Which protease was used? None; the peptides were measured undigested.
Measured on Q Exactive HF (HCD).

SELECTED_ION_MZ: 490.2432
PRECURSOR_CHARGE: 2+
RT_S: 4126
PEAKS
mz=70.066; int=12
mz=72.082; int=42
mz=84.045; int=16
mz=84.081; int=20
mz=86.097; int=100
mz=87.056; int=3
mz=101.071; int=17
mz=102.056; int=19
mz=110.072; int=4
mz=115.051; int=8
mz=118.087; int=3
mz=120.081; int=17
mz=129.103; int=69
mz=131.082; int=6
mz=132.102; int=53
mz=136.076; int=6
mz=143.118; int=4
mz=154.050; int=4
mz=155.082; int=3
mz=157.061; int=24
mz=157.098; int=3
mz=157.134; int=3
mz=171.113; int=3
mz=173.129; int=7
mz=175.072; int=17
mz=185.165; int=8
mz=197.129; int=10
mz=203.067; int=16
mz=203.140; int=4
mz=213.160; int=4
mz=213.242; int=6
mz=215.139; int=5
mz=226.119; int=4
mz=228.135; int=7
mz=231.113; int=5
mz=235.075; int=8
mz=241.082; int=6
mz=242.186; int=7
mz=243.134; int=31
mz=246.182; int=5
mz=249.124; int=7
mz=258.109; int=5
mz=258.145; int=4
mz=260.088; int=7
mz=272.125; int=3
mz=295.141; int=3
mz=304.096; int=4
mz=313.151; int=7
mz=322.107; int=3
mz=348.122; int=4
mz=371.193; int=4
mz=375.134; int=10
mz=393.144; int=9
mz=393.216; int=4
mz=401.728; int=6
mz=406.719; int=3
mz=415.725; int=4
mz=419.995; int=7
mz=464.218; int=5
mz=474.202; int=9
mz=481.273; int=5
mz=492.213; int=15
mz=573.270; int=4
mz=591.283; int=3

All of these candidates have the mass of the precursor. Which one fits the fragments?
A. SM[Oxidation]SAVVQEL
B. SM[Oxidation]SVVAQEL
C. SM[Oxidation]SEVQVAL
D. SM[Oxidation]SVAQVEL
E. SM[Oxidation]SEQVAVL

Choice A, SM[Oxidation]SAVVQEL. Count of matched b and y ions: 6 for A, 4 for B, 4 for C, 4 for D and 3 for E.

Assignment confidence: 0.99
Peaks accounted for: [(132.102, "y1+"), (235.075, "b2+"), (322.107, "b3+"), (393.144, "b4+"), (492.213, "b5+"), (591.283, "b6+"), (243.134, "y2-H2O+"), (371.193, "y3-H2O+"), (258.109, "b3-CH4SO+"), (304.096, "b3-H2O+"), (375.134, "b4-H2O+"), (474.202, "b5-H2O+"), (573.270, "b6-H2O+"), (464.218, "a5+"), (143.118, "int(AV-CO)"), (171.113, "int(AV)"), (228.135, "int(VQ)"), (258.145, "int(SAV)"), (72.082, "Imm-V"), (84.045, "Imm-E-H2O"), (86.097, "Imm-L/I"), (101.071, "Imm-Q"), (102.056, "Imm-E")]